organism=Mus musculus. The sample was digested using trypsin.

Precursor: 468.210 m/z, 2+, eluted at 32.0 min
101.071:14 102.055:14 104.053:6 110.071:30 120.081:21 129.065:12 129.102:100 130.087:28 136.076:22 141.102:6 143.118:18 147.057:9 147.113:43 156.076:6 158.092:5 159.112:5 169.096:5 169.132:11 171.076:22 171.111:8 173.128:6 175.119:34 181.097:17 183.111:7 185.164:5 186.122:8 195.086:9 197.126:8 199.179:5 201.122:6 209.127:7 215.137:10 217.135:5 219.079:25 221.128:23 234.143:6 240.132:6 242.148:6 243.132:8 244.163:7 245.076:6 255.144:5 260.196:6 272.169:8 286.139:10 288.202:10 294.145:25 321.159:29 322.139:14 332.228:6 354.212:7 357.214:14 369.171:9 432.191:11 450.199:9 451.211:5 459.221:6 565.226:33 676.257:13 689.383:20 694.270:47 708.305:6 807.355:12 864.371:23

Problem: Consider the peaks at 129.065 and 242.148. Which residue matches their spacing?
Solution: For a gap of 113.083, the match is leucine or isoleucine (L/I), with residue mass 113.084.

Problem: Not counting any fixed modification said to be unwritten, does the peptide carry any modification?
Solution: Yes (propionamide on C7).

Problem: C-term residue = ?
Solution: K, that is, lysine.

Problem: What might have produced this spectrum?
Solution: AGLEDEC[+71.0371]K
Confidence: strong, 90%

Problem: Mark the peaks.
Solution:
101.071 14 a2
102.055 14 E immonium
104.053 6 n/a
110.071 30 n/a
120.081 21 n/a
129.065 12 b2
129.102 100 y1-18
130.087 28 y1-17
136.076 22 n/a
141.102 6 n/a
143.118 18 n/a
147.057 9 n/a
147.113 43 y1
156.076 6 n/a
158.092 5 n/a
159.112 5 n/a
169.096 5 n/a
169.132 11 n/a
171.076 22 n/a
171.111 8 n/a
173.128 6 n/a
175.119 34 n/a
181.097 17 n/a
183.111 7 n/a
185.164 5 n/a
186.122 8 n/a
195.086 9 n/a
197.126 8 n/a
199.179 5 n/a
201.122 6 n/a
209.127 7 n/a
215.137 10 n/a
217.135 5 n/a
219.079 25 n/a
221.128 23 n/a
234.143 6 n/a
240.132 6 n/a
242.148 6 b3
243.132 8 n/a
244.163 7 n/a
245.076 6 n/a
255.144 5 n/a
260.196 6 n/a
272.169 8 n/a
286.139 10 n/a
288.202 10 n/a
294.145 25 n/a
321.159 29 y2
322.139 14 n/a
332.228 6 n/a
354.212 7 n/a
357.214 14 n/a
369.171 9 n/a
432.191 11 y3-18
450.199 9 y3
451.211 5 n/a
459.221 6 n/a
565.226 33 y4
676.257 13 y5-18
689.383 20 n/a
694.270 47 y5
708.305 6 n/a
807.355 12 y6
864.371 23 y7

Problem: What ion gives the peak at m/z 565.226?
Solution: Assignment for m/z 565.226: y4, i.e. the last 4 residues (DECK), charge 1+.

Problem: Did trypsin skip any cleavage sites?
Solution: None present.

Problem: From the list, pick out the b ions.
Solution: b2 and b3.

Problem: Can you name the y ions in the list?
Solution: y1, y2, y3, y4, y5, y6 and y7.